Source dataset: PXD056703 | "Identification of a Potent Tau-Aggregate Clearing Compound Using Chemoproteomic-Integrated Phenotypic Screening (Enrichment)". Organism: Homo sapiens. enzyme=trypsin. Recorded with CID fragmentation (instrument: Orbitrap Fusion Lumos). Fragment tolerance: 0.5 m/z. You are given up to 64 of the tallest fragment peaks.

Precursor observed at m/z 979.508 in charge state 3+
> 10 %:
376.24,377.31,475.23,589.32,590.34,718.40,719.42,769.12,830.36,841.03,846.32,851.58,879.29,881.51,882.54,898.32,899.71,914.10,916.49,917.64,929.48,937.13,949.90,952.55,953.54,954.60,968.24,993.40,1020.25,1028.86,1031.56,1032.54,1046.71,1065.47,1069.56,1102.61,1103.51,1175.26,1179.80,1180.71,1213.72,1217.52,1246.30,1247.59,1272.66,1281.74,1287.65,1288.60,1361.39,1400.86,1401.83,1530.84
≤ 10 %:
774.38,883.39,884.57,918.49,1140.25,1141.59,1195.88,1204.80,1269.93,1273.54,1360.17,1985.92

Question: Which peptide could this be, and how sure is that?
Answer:
  VAEVLFDAADANAIEEVNLAYENVK[TMT6plex] [0.99]

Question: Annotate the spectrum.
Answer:
881.51  y5
376.24  y1
952.55  y6
718.40  y4
589.32  y3
1028.86  b20++
916.49  b9
882.54  y5 13C
1400.86  b14
1102.61  b11
993.40  b19++
719.42  y4 13C
1065.47  y7
1103.51  b11 13C
1179.80  y8
1401.83  b14 13C
879.29  b17++
769.12  y11++
1031.56  b10
1180.71  y8 13C
377.31  y1 13C
475.23  y2
1287.65  b13
590.34  y3 13C
1046.71  y17++
830.36  b16++
1288.60  b13 13C
774.38  b7
1269.93  y21++

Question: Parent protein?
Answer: Cytoplasmic dynein 1 heavy chain 1 (DYNC1H1, Q14204), residues 507 to 531.

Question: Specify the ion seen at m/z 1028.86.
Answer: Peak at m/z 1028.86, assigned b20++: the first 20 residues (VAEVLFDAADANAIEEVNLA), charge 2+.